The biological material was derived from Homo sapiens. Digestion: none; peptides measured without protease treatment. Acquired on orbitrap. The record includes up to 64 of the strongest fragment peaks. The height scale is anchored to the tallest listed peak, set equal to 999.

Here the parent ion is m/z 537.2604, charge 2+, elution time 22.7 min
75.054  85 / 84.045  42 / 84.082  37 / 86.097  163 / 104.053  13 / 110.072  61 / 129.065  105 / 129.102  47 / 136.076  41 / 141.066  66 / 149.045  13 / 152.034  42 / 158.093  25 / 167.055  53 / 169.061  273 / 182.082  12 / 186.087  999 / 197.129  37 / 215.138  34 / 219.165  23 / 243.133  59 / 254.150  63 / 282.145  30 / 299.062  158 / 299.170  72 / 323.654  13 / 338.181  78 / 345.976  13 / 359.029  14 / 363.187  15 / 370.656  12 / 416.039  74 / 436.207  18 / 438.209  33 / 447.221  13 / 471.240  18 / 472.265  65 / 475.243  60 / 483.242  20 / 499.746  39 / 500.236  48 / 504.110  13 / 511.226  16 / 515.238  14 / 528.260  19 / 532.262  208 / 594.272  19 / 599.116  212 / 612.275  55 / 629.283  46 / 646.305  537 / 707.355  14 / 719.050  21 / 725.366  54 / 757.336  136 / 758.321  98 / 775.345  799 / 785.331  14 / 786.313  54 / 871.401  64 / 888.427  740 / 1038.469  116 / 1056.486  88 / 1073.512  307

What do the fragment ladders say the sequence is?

A neutral mass of 1072.506 Da follows from the precursor at m/z 537.2604 with charge 2+.

y series, C-terminal end first, starting from the mass of water plus a proton (19.018):
y1 182.082: +163.064 = Y
y2 338.181: +156.099 = R
y3 475.243: +137.062 = H
y4 532.262: +57.019 = G
y5 646.305: +114.043 = N
y6 775.345: +129.040 = E
y7 888.427: +113.082 = L/I
The gap from the last y ion to the whole peptide (MH+) is 185.09, which corresponds to a gap that could be A + N, or G + Q

Take a proton (1.007) as the start and read the b series from the N-terminus:
b2 186.087: +185.080 = a gap that could be A + N, or G + Q
b3 299.170: +113.083 = L/I

Putting the steps together: (185.080 Da)LENGHRY. This is not a full sequence. L = Leu or Ile.

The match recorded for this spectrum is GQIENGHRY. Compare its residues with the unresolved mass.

GQ weighs 185.080, for the gap of 185.080.
Its calculated mass is 1072.505 Da, and the precursor gives 1072.506.

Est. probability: 99%
Fragment matches: 84.05 (imm E-H2O), 86.10 (imm L/I), 110.07 (imm H), 136.08 (imm Y), 158.09 (a_2), 169.06 (b_2-NH3), 182.08 (y_1), 186.09 (b_2), 215.14 (int IE-CO), 243.13 (int IE), 282.15 (b_3-NH3), 299.17 (b_3), 323.65 (y_5^2), 338.18 (y_2), 436.21 (y_7-NH3^2), 438.21 (b_8-NH3^2), 475.24 (y_3), 499.75 (y_8-H2O^2), 500.24 (y_8-NH3^2), 515.24 (y_4-NH3), 528.26 (precursor-H2O^2), 532.26 (y_4), 629.28 (y_5-NH3), 646.31 (y_5), 757.34 (y_6-H2O), 758.32 (y_6-NH3), 775.35 (y_6), 871.40 (y_7-NH3), 888.43 (y_7), 1073.51 (precursor)